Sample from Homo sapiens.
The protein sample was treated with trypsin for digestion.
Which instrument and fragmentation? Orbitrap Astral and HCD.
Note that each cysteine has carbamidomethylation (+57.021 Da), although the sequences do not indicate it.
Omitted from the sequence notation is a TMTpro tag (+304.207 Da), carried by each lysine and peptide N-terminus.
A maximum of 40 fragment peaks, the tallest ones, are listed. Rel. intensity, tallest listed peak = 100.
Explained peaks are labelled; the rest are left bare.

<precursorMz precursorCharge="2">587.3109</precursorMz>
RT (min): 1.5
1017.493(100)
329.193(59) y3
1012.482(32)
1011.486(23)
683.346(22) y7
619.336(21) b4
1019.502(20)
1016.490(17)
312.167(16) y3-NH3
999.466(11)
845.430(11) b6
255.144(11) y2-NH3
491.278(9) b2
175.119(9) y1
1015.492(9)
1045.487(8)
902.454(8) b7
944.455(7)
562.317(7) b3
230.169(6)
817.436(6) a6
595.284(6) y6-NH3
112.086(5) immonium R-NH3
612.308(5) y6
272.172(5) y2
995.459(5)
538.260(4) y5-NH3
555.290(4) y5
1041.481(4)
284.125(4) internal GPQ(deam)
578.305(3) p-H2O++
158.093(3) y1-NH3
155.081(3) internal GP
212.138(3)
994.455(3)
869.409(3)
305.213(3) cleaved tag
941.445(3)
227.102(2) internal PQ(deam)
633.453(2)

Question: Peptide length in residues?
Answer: Residue count: 9.

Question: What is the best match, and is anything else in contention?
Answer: GEAGPQ(deam)GPR
Conf.: 0.98

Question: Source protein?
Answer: Collagen alpha-1(I) chain (COL1A1, P02452), residues 353 to 361.

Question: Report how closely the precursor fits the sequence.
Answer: Compared with the calculated m/z (587.3128), the error amounts to -3.2 ppm.

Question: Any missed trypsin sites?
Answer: The peptide contains none.